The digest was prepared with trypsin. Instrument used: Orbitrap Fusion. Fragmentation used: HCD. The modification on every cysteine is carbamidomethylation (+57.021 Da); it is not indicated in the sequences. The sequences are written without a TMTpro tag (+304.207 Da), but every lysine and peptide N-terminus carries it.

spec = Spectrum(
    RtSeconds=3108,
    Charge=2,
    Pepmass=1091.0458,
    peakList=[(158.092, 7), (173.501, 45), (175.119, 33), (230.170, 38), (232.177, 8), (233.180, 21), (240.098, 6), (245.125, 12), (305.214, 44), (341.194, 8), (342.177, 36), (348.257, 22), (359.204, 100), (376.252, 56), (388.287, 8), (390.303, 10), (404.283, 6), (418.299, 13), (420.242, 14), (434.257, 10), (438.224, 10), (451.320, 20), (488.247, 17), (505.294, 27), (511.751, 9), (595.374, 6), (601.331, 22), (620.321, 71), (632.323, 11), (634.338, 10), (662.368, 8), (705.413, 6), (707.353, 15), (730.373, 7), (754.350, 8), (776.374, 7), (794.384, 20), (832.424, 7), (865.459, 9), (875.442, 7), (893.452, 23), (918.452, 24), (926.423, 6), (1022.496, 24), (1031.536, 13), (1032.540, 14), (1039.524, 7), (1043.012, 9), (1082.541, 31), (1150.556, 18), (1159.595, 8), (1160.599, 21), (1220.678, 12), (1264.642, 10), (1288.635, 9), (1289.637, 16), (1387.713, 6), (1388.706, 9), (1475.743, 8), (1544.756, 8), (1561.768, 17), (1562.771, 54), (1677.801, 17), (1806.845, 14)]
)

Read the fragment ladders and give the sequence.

The precursor ion (m/z 1091.0458, charge 2+) has a neutral mass of 2180.077 Da.

The y ladder begins at 19.018 (water plus a proton) and is read from the C-terminus:
y1 175.119: +156.101 = R
y3 359.204: +184.085 = a gap that fits P + S (order open)
y4 488.247: +129.043 = E
y5 601.331: +113.084 = L/I
y6 730.373: +129.042 = E
y8 918.452: +188.079 = a gap that fits G + M, or S + T (order open)
y9 1031.536: +113.084 = L/I
y10 1159.595: +128.059 = Q
y11 1288.635: +129.040 = E
y12 1387.713: +99.078 = V
y14 1561.768: +174.055 = possibly S + S
From the last y ion to the intact peptide (MH+): 619.32 = a gap that fits E + W, after taking off the terminal +304.21 (order open)

b ladder, read from the N-terminal end, beginning with a proton (1.007):
b1 376.252: +375.245 = A with the terminal +304.21
b2 505.294: +129.042 = E
b3 620.321: +115.027 = D
b4 707.353: +87.032 = S
b5 794.384: +87.031 = S
b6 893.452: +99.068 = V
b7 1022.496: +129.044 = E
b8 1150.556: +128.060 = Q

From these steps alone: AEDSSVEQL[188.079 Da]ELE[184.085 Da]R. Each L may be isoleucine.

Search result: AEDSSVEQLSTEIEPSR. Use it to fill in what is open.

ST weighs 188.080, for the gap of 188.079.
PS weighs 184.085, for the gap of 184.085.
Whole peptide: calculated 2180.077 Da, measured 2180.077.

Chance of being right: 99%
Ions assigned: 175.119: y1, 359.204: y3, 488.247: y4, 601.331: y5, 730.373: y6, 918.452: y8, 1031.536: y9, 1159.595: y10, 1288.635: y11, 1387.713: y12, 1561.768: y14, 376.252: b1, 505.294: b2, 620.321: b3, 707.353: b4, 794.384: b5, 893.452: b6, 1022.496: b7, 1150.556: b8, 158.092: y1-NH3, 245.125: y2-NH3, 341.194: y3-H2O, 342.177: y3-NH3, 1544.756: y14-NH3, 776.374: b5-H2O, 875.442: b6-H2O, 348.257: a1, 865.459: a6, 1082.541: p-NH3 2+, 305.214: intact tag, 1032.540: y9 iso1, 1388.706: y12 iso1